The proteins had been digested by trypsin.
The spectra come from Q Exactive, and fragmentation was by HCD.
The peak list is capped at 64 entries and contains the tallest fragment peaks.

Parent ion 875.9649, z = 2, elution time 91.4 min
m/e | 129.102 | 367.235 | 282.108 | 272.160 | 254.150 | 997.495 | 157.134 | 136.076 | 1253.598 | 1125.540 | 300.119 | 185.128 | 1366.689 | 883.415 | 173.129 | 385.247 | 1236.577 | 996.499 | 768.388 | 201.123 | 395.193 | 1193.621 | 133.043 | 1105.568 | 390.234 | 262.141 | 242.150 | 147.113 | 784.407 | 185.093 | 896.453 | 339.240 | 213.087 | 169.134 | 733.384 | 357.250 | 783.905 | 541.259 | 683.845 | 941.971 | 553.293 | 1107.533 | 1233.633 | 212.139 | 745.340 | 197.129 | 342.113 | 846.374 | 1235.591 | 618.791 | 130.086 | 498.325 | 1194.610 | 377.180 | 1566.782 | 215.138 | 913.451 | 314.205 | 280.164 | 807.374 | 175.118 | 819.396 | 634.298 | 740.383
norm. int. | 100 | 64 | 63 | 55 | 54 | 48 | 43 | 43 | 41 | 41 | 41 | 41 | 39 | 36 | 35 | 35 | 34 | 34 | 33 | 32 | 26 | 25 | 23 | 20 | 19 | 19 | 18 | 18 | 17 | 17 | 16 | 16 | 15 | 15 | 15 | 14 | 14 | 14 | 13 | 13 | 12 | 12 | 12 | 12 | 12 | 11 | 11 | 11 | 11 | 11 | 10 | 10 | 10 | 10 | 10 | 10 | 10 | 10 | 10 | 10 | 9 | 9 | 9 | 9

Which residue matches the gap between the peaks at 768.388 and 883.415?
The step is 115.027; aspartate (D) has residue mass 115.027 and matches it.

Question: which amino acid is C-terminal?
K, lysine.

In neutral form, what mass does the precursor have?
1749.915 Da, calculated as (m/z − 1.00728) × 2.

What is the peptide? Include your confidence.
AISILQEIDTNYKDK
Match confidence: 99%

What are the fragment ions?
147.113 is y1; 262.141 is y2; 390.234 is y3; 553.293 is y4; 768.388 is y6; 883.415 is y7; 996.499 is y8; 1125.540 is y9; 1253.598 is y10; 1366.689 is y11; 683.845 is y11++; 740.383 is y12++; 783.905 is y13++; 185.128 is b2; 272.160 is b3; 385.247 is b4; 498.325 is b5; 129.102 is y1-H2O; 130.086 is y1-NH3; 1107.533 is y9-H2O; 1235.591 is y10-H2O; 1236.577 is y10-NH3; 618.791 is y10-NH3++; 254.150 is b3-H2O; 367.235 is b4-H2O; 157.134 is a2; 357.250 is a4; 173.129 is int IS-CO; 201.123 is int IS; 242.150 is int LQ; 314.205 is int ISI; 136.076 is imm Y; 784.407 is y13++ M+1

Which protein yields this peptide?
RNA helicase (NEMVEDRAFT_v1g236625, A7RTJ5), residues 88 to 102.

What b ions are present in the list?
b2, b3, b4 and b5.

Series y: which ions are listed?
y1, y2, y3, y4, y6, y7, y8, y9, y10, y11, y12 and y13.